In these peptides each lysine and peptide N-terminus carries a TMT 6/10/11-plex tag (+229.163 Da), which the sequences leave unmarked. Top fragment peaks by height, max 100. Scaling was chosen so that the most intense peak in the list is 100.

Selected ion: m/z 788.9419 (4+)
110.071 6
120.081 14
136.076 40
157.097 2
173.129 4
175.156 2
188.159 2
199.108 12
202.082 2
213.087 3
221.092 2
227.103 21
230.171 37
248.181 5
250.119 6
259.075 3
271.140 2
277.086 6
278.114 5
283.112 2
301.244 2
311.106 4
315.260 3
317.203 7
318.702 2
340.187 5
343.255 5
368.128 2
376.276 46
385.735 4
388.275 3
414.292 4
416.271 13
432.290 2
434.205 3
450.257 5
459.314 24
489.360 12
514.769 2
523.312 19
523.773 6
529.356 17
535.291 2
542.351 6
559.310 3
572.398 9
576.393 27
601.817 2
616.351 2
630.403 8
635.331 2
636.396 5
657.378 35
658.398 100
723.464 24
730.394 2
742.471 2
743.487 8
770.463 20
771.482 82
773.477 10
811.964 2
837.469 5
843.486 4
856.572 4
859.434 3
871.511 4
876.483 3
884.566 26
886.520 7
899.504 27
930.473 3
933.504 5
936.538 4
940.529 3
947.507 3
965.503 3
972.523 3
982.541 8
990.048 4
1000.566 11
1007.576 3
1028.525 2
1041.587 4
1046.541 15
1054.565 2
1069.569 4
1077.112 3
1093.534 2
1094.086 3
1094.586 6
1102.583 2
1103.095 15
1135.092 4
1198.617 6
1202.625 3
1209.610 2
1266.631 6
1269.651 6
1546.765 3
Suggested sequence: SVLELIPELNEKEEAYNSLM[Oxidation]K [high, 99%]
Mods: oxidation on M20
Calculated monoisotopic mass: 3151.7295 Da
Matched intensity: 60%
Bond coverage: 13 of 20
Source protein: Leucine-rich PPR motif-containing protein, mitochondrial (LRPPRC, P42704)
Residues: 1306-1326
Residues the ladder does not order: P7-L9, N10-E14, N17-S18
Annotation: 136.08 = immonium Y | 199.11 = internal PE-CO | 202.08 = internal NS | 227.10 = internal PE | 230.17 = intact tag | 250.12 = internal YN-CO | 278.11 = internal YN | 317.20 = b1 | 318.70 = y3++ | 340.19 = internal IPE | 376.28 = y1 | 388.28 = a2 | 416.27 = b2 | 459.31 = y2-CH4SO | 523.31 = y2 | 529.36 = b3 | 572.40 = y3-CH4SO | 616.35 = internal EKE | 630.40 = a4 | 636.40 = y3 | 658.40 = b4 | 730.39 = internal NEKE | 743.49 = a5 | 771.48 = b5 | 773.48 = y5-CH4SO | 837.47 = y5 | 856.57 = a6 | 884.57 = b6 | 933.50 = y12-CH4SO++ | 936.54 = y6-CH4SO | 940.53 = internal PELNEK | 965.50 = y12++ | 1007.58 = y7-CH4SO | 1041.59 = b14++ | 1077.11 = b15++ | 1103.10 = y15-CH4SO++ | 1135.09 = y15++

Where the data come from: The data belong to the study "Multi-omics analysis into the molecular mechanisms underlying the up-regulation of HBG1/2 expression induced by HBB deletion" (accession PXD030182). The sample was obtained from Homo sapiens. FASP trypsin digestion, 6-plex TMT labelling, HPLC peptide fractionation, TiO2 phosphopeptide enrichment; nano-LC (EASY-nLC 1000) C18 gradient with formic acid/acetonitrile, Orbitrap Exploris 480, DDA top-15 HCD. The sample: strain: HUDEP2; material: cells; mixed conditions: wild type and HBB knockout. Proteins were subjected to digestion with trypsin. Fragmentation | HCD.